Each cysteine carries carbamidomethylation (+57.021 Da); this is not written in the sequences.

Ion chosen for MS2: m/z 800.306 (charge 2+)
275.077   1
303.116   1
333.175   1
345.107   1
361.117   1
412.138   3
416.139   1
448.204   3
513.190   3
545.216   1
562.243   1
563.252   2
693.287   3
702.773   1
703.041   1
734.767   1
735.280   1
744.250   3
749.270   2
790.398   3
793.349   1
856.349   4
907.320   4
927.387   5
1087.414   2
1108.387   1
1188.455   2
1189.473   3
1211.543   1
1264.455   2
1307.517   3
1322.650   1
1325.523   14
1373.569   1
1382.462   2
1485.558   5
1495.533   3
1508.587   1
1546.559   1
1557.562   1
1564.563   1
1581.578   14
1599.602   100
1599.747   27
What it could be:
* NCHTCAYMNDDAK, 0.99
Modifications: only the fixed ones; Formula: C62H94N20O24S3; Calculated mass: 1598.5912 Da; Explained intensity: 70%; Species: Mus musculus; Observed mass: 1598.597 Da; Specificity: one end was not made by the enzyme
Fragment matches:
precursor	1599.602
y11	1325.523
y12	1485.558
y8	927.387
y7	856.349
b7	907.320
y6	693.287
b6	744.250
y11-H2O	1307.517
b4	513.190
y4	448.204
b3	412.138
y9	1087.414
b11	1382.462
y10	1188.455
internal MND	361.117
y12-NH3^2	734.767
b2	275.077
y5-NH3	545.216
internal NDDA	416.139
y5	562.243
y3	333.175
internal NDD	345.107

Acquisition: The analysed material came from Mus musculus. Recorded for this sample: material: sperm from caudal epididymis; time: 8 weeks old; multiplexed genotypes: Tmem232 knockout and wild type. Enzymatic digestion was performed using trypsin. Data acquired on timsTOF Pro. The peak lists were processed by MaxQuant, which moves fragments of known charge to their 1+ m/z.